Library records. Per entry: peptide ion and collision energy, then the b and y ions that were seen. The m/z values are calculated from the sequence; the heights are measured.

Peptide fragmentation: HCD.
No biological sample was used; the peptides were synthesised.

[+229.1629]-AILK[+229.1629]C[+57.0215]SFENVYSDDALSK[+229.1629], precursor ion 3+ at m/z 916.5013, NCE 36
301.207, 44% <b(1)>
376.276, 51% <y(1)>
414.291, 30% <b(2)>
442.820, 13% <b(4) 2+>
463.308, 76% <y(2)>
522.836, 10% <b(5) 2+>
527.375, 20% <b(3)>
566.352, 18% <b(6) 2+>
576.392, 34% <y(3)>
639.886, 14% <b(7) 2+>
647.429, 67% <y(4)>
704.407, 44% <b(8) 2+>
761.429, 100% <b(9) 2+>
810.963, 40% <b(10) 2+>
877.483, 25% <y(6)>
884.633, 7% <b(4)>
892.495, 10% <b(11) 2+>
936.010, 4% <b(12) 2+>
964.515, 57% <y(7)>
993.524, 7% <b(13) 2+>
1051.037, 11% <b(14) 2+>
1086.556, 5% <b(15) 2+>
1127.578, 54% <y(8)>
1167.606, 3% <y(16) 2+>
1226.647, 12% <y(9)>
1340.690, 9% <y(10)>
1407.807, 5% <b(8)>
1521.850, 4% <b(9)>

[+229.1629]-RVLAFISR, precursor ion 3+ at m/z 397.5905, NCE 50
175.119, 100% <y(1)>
193.639, 88% <b(1) 2+>
243.174, 16% <b(2) 2+>
262.151, 39% <y(2)>
299.716, 17% <b(3) 2+>
335.234, 8% <b(4) 2+>
375.235, 21% <y(3)>
386.271, 20% <b(1)>
485.340, 10% <b(2)>
522.303, 11% <y(4)>
593.341, 10% <y(5)>
598.424, 15% <b(3)>
669.461, 7% <b(4)>
706.425, 4% <y(6)>
805.493, 2% <y(7)>

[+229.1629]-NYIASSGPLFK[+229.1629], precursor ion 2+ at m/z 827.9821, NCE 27
344.213, 68% <b(1)>
376.276, 84% <y(1)>
507.276, 92% <b(2)>
523.344, 38% <y(2)>
620.361, 100% <b(3)>
691.398, 66% <b(4)>
733.481, 40% <y(4)>
778.430, 33% <b(5)>
790.502, 50% <y(5)>
865.462, 30% <b(6)>
877.534, 36% <y(6)>
922.483, 25% <b(7)>
964.567, 54% <y(7)>
1035.604, 69% <y(8)>
1132.620, 12% <b(9)>
1148.688, 27% <y(9)>
1311.751, 9% <y(10)>